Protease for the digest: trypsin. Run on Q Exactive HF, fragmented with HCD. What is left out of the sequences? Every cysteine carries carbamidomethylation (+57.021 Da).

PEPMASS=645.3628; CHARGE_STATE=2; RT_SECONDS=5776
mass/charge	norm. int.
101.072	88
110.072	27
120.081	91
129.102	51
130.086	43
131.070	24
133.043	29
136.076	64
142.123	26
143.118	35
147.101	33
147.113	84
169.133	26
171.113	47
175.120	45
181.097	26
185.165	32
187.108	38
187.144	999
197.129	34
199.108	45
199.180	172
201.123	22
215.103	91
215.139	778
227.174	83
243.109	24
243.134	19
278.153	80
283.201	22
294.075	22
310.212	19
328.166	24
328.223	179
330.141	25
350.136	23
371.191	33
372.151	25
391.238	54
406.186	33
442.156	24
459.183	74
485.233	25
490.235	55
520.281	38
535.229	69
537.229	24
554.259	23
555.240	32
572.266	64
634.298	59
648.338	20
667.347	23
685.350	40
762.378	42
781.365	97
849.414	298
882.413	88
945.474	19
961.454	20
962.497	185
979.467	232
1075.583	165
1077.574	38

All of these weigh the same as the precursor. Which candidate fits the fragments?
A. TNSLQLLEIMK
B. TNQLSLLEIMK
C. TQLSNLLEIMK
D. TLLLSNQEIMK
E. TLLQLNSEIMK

D, i.e. TLLLSNQEIMK.

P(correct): 99%
Peaks accounted for: imm. Q 101.072, y1-H2O 129.102, y1-NH3 130.086, y1 147.113, a2 187.144, b2-H2O 197.129, internal LL-CO 199.180, internal LS 201.123, b2 215.139, internal LL 227.174, internal NQ 243.109, internal EI 243.134, y2 278.153, b3-H2O 310.212, b3 328.223, internal SNQ 330.141, internal QEI 371.191, internal NQE 372.151, y3 391.238, internal SNQE 459.183, internal NQEI 485.233, y4 520.281, y5 648.338, y6 762.378, y7 849.414, y8-NH3 945.474, y8 962.497, y9 1075.583